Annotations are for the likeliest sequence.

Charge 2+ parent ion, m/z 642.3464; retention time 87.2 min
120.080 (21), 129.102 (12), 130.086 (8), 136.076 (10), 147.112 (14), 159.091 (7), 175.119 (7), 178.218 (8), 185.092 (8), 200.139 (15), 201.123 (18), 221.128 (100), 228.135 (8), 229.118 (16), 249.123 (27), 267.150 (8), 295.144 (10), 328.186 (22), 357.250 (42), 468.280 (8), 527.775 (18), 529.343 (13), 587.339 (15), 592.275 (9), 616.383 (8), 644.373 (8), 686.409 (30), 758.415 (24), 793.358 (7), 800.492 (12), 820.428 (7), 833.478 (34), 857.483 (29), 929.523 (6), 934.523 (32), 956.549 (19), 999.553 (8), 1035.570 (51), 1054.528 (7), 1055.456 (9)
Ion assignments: 147.112 is y1, 357.250 is y3, 587.339 is y5, 686.409 is y6, 833.478 is y7, 934.523 is y8, 1035.570 is y9, 249.123 is b2, 129.102 is y1-H2O, 130.086 is y1-NH3, 468.280 is y4-H2O, 221.128 is a2, 201.123 is int. VT, 120.080 is F immonium
Best match: TFTTFVTEPLK
Confidence: firm
Calculated mass: 1282.6809 Da
Mass error: -2.1 ppm
Bond coverage: 7 of 10
Taxon: Homo sapiens
Neutral mass: 1282.678 Da
Cleavage: one end was not made by the enzyme
Order taken from the database: T1-F2, T7-E8, P9-L10

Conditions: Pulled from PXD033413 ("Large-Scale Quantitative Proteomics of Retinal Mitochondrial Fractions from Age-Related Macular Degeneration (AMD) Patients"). Sample source (organism): Homo sapiens. Sample conditions: material: retinal pigment epithelium, organelle-enriched fraction; clinical group: early AMD (Minnesota Grading System stage 2). The protease used was trypsin. Measured on Orbitrap Fusion Lumos.